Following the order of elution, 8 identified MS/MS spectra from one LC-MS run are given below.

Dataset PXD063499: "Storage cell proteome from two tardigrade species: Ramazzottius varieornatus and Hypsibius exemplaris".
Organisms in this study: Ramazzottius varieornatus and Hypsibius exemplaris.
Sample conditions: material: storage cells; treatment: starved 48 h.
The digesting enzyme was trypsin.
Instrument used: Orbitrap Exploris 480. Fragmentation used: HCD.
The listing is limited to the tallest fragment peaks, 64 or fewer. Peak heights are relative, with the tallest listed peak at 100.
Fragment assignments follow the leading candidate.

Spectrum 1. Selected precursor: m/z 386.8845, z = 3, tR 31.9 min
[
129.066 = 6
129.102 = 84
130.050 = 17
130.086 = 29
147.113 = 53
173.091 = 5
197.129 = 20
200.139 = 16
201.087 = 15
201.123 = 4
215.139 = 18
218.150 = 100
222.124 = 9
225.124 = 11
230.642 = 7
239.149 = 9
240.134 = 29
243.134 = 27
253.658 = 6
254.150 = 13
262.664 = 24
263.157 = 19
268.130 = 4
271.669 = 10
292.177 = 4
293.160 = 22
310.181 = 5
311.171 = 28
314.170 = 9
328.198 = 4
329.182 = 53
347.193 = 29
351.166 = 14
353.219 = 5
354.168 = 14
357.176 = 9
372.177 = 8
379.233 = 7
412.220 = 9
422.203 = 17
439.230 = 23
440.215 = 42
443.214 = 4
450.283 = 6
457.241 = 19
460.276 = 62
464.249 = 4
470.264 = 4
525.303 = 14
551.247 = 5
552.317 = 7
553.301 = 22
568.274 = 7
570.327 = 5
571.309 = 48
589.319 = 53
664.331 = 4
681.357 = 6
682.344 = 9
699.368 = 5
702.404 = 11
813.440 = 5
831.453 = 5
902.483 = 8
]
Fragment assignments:
  129.102 y1-H2O+
  130.086 y1-NH3+
  147.113 y1+
  173.091 AE-CO internal
  200.139 y2-H2O+
  201.087 AE internal
  201.123 y2-NH3+
  215.139 EI-CO internal
  218.150 y2+
  225.124 EI-H2O internal
  230.642 y4++
  239.149 b2-H2O+
  240.134 b2-NH3+
  243.134 EI internal
  311.171 b3-NH3+
  314.170 AEI internal
  328.198 b3+
  329.182 y3-H2O+
  347.193 y3+
  354.168 EIE-H2O internal
  372.177 EIE internal
  439.230 b4-H2O+
  440.215 b4-NH3+
  443.214 AEIE internal
  457.241 b4+
  460.276 y4+
  552.317 b5-H2O+
  553.301 b5-NH3+
  570.327 b5+
  571.309 y5-H2O+
  589.319 y5+
  681.357 b6-H2O+
  682.344 b6-NH3+
  699.368 b6+
  702.404 y6+
  813.440 y7-H2O+
  831.453 y7+
  902.483 y8+
Sequence: QKAEIELEAK
Estimated probability: 0.99

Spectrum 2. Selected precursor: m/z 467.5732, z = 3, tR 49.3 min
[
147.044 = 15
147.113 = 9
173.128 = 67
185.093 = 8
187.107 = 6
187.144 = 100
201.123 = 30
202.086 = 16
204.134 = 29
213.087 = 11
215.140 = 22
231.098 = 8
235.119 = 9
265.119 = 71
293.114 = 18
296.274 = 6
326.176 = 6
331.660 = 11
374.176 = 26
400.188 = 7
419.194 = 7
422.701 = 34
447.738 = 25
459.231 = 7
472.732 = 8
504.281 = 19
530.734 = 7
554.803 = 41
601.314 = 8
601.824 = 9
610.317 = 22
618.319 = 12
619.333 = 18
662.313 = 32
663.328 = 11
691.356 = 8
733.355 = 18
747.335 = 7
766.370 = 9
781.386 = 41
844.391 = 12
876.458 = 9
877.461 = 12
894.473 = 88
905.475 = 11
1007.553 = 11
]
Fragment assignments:
  147.113 y1+
  187.107 y2-NH3+
  187.144 TI-CO internal
  204.134 y2+
  213.087 ET-H2O internal
  215.140 TI internal
  231.098 ET internal
  265.119 a2+
  293.114 b2+
  447.738 y7++
  504.281 y8++
  554.803 y9++
  610.317 y10-H2O++
  618.319 y5+
  781.386 y6+
  876.458 y7-H2O+
  894.473 y7+
  1007.553 y8+
Sequence: YETILYREEGK
Estimated probability: 0.99

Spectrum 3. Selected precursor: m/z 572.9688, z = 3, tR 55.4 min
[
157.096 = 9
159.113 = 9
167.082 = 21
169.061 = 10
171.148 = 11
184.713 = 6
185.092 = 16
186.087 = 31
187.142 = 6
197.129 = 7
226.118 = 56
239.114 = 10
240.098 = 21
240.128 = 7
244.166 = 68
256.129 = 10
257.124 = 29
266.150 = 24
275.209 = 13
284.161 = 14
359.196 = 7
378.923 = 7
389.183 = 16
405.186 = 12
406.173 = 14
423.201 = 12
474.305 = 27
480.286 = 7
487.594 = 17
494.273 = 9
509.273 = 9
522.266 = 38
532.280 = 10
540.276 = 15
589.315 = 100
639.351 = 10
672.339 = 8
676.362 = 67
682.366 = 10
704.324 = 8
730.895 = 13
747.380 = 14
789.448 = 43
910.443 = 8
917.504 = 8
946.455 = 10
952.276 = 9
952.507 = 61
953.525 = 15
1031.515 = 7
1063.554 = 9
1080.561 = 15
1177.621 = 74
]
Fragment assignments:
  157.096 PS-CO internal
  167.082 PS-H2O internal
  169.061 b2-NH3+
  185.092 PS internal
  186.087 b2+
  197.129 VP internal
  226.118 PQ internal
  239.114 b3-H2O+
  240.098 b3-NH3+
  256.129 APS internal
  257.124 b3+
  266.150 PSV-H2O internal
  275.209 y2+
  284.161 PSV internal
  389.183 PQY internal
  423.201 b5-H2O+
  474.305 y4+
  487.594 y13+++
  509.273 PSVPQ internal
  522.266 b6-H2O+
  532.280 y9-NH3++
  540.276 b6+
  589.315 y10++
  672.339 PSVPQY internal
  676.362 y6+
  682.366 y12++
  704.324 PQYLSD internal
  730.895 y13++
  747.380 b8-H2O+
  789.448 y7+
  910.443 b9-H2O+
  952.507 y8+
  1063.554 y9-NH3+
  1080.561 y9+
  1177.621 y10+
Sequence: QGAPSVPQYLSDAQKK
Estimated probability: 0.99

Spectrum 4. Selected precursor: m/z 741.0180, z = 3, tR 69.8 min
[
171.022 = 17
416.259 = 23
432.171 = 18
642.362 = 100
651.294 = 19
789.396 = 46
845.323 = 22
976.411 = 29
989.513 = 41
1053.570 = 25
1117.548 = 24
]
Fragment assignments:
  416.259 y3+
  432.171 b7++
  642.362 y5+
  651.294 b11-H2O++
  789.396 y6+
  845.323 b7-H2O+
  976.411 b8+
  989.513 y8+
  1053.570 y9-CH4SO+
  1117.548 y9+
Sequence: QM(ox)HDSFTLQQSIM(ox)PEIQR
Estimated probability: 0.90

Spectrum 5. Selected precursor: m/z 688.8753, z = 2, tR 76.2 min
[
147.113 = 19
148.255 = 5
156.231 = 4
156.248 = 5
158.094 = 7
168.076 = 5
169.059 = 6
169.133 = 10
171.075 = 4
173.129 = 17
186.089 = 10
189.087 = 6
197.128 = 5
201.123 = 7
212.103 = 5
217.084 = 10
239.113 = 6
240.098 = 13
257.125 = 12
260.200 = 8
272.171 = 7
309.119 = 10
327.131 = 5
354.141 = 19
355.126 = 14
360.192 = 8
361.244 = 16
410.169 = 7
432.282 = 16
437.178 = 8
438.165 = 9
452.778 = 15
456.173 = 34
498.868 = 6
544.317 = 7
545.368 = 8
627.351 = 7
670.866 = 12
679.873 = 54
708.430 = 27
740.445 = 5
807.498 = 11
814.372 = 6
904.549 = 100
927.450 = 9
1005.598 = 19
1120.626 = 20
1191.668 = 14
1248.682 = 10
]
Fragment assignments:
  147.113 y1+
  158.094 a2+
  168.076 b2-H2O+
  169.059 b2-NH3+
  169.133 PV-CO internal
  186.089 b2+
  189.087 DT-CO internal
  197.128 PV internal
  217.084 DT internal
  239.113 b3-H2O+
  240.098 b3-NH3+
  257.125 b3+
  260.200 y2+
  354.141 b4-H2O+
  355.126 b4-NH3+
  360.192 PVY internal
  361.244 y3+
  432.282 y4+
  452.778 y8++
  456.173 b5-NH3+
  544.317 PVYLA internal
  545.368 y5+
  679.873 p-H2O++
  708.430 y6+
  807.498 y7+
  814.372 b8-H2O+
  904.549 y8+
  927.450 b9-H2O+
  1005.598 y9+
  1120.626 y10+
  1191.668 y11+
  1248.682 y12+
Sequence: QGADTPVYLATLK
Estimated probability: 0.99

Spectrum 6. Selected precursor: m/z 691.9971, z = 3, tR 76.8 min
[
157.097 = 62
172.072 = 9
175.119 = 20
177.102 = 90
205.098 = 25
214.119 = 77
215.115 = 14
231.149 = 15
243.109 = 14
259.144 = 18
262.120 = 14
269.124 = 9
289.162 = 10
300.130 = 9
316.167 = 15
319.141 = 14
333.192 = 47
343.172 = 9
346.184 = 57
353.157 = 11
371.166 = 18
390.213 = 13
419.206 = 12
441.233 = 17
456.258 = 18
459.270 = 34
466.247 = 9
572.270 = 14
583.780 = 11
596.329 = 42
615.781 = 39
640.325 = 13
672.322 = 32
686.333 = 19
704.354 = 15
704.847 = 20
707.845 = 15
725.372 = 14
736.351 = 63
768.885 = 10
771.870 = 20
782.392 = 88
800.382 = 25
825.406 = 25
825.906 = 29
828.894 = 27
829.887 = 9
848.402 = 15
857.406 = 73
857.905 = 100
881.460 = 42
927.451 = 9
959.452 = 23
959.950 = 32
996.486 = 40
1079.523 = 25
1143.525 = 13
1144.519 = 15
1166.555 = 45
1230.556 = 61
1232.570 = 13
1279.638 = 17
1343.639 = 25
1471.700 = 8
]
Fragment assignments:
  157.097 b2+
  172.072 GN internal
  175.119 y1+
  177.102 GF-CO internal
  205.098 GF internal
  214.119 b3+
  243.109 GGGA internal
  262.120 GFG internal
  289.162 y2+
  319.141 GFGG internal
  346.184 y3+
  441.233 y8++
  459.270 y4+
  572.270 y10++
  583.780 y11-CH4SO++
  596.329 y5+
  615.781 y11++
  640.325 y12-CH4SO++
  672.322 y12++
  704.354 y14-CH4SO++
  707.845 y13++
  725.372 y6+
  736.351 y14++
  771.870 y15++
  782.392 y7+
  800.382 y16++
  825.406 y18-CH4SO++
  825.906 y18-CH4SO++ 13C
  828.894 y17++
  848.402 y18-H2O++
  857.406 y18++
  857.905 y18++ 13C
  881.460 y8+
  927.451 y20-CH4SO++
  959.452 y20++
  959.950 y20++ 13C
  996.486 y9+
  1079.523 y10-CH4SO+
  1143.525 y10+
  1144.519 y10+ 13C
  1166.555 y11-CH4SO+
  1230.556 y11+
  1279.638 y12-CH4SO+
  1343.639 y12+
  1471.700 y14+
Sequence: GVGFGGGAGALSM(ox)DVGEHLGNR
Estimated probability: 0.99

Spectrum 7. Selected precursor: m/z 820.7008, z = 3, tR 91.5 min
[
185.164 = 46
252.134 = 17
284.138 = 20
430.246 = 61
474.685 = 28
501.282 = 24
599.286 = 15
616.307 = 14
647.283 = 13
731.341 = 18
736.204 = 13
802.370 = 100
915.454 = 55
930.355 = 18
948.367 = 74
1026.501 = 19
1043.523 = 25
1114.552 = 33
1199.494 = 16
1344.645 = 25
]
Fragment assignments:
  185.164 a2+
  284.138 PW internal
  430.246 y3+
  501.282 y4+
  599.286 y5-NH3+
  616.307 y5+
  731.341 y6+
  802.370 y7+
  915.454 y8+
  930.355 b9-H2O+
  948.367 b9+
  1026.501 y9-NH3+
  1043.523 y9+
  1114.552 y10+
  1199.494 b12-H2O+
  1344.645 y12+
Sequence: LVGDGDEDM(ox)PATEAQLADDAPWK
Estimated probability: 0.90

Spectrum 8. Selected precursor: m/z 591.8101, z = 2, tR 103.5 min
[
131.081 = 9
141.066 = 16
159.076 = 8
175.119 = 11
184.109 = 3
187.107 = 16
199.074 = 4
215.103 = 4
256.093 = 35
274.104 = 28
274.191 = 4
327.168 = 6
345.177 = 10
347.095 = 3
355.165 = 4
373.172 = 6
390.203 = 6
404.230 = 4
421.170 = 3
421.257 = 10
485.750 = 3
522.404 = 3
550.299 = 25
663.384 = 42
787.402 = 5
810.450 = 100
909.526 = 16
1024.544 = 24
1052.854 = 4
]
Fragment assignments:
  131.081 a2+
  141.066 b2-H2O+
  159.076 b2+
  175.119 y1+
  187.107 DV-CO internal
  215.103 DV internal
  256.093 b3-H2O+
  274.104 b3+
  274.191 y2+
  345.177 a4+
  355.165 b4-H2O+
  373.172 b4+
  390.203 FLE internal
  404.230 y3-NH3+
  421.257 y3+
  550.299 y4+
  663.384 y5+
  810.450 y6+
  909.526 y7+
  1024.544 y8+
Sequence: GTDVFLEFVR
Estimated probability: 0.99